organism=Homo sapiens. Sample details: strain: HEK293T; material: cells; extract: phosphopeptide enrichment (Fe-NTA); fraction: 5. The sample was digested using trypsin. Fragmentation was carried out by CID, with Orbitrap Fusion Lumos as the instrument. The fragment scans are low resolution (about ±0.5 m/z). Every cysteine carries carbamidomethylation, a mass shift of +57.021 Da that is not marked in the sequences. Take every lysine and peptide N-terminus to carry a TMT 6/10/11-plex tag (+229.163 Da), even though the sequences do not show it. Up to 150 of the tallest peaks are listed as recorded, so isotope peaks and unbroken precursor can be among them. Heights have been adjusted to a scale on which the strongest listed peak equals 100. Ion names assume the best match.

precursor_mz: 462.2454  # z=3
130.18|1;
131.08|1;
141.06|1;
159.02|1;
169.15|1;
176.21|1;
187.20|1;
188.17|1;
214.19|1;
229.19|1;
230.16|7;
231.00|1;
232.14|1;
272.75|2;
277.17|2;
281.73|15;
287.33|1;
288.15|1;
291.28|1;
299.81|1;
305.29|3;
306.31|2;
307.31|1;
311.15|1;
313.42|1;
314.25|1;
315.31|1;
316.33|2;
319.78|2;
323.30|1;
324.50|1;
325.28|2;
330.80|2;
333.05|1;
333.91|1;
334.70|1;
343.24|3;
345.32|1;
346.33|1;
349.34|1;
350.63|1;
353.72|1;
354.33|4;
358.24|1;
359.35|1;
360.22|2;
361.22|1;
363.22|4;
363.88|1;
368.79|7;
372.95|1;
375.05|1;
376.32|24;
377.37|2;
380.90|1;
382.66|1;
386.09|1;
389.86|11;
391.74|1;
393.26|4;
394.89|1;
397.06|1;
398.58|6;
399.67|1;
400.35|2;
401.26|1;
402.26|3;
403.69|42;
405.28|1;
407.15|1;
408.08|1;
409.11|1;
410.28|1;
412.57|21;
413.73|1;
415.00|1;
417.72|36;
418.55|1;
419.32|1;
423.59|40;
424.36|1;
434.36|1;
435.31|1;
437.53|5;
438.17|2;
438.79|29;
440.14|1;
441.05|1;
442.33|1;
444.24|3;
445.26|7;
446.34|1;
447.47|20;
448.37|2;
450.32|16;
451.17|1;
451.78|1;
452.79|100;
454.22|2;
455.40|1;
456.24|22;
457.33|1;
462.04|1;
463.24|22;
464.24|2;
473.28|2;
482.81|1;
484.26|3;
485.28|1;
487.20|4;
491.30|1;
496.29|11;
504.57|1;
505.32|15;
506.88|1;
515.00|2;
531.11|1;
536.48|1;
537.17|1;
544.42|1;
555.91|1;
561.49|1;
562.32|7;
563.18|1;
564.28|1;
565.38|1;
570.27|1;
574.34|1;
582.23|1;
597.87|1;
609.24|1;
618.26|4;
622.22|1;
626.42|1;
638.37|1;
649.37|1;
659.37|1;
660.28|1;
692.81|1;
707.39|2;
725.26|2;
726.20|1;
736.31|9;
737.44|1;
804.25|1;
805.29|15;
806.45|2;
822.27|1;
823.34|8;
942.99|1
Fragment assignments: 281.73 -> y3(2+); 363.22 -> b6-H3PO4(2+); 368.79 -> b5(2+); 376.32 -> y1; 377.37 -> y1 13C; 393.26 -> y6-H2O(2+); 402.26 -> y6(2+); 412.57 -> b6(2+) or b7-H3PO4(2+); 445.26 -> y2-H2O; 446.34 -> y2-H2O 13C; 452.79 -> b7-H2O(2+); 484.26 -> b3-H3PO4; 485.28 -> b3-H3PO4 13C; 496.29 -> b8-H2O(2+); 505.32 -> b8(2+) or y8-H2O(2+); 562.32 -> y3; 563.18 -> y3 13C; 725.26 -> b6-H3PO4; 726.20 -> b6-H3PO4 13C; 736.31 -> b5; 737.44 -> b5 13C; 805.29 -> b6-H2O; 806.45 -> b6-H2O 13C; 823.34 -> b6
Candidate peptides:
* QGS(ph)PGSVSK, 99%
Formula: C50[13C]8H100N13[15N]2O21P
Precursor error: -1.5 ppm
Intensity explained: 42%
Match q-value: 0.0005
From protein: Insulin-like growth factor 2 mRNA-binding protein 3 (IGF2BP3, O00425)
Taxon: Homo sapiens
Observed mass: 1383.714 Da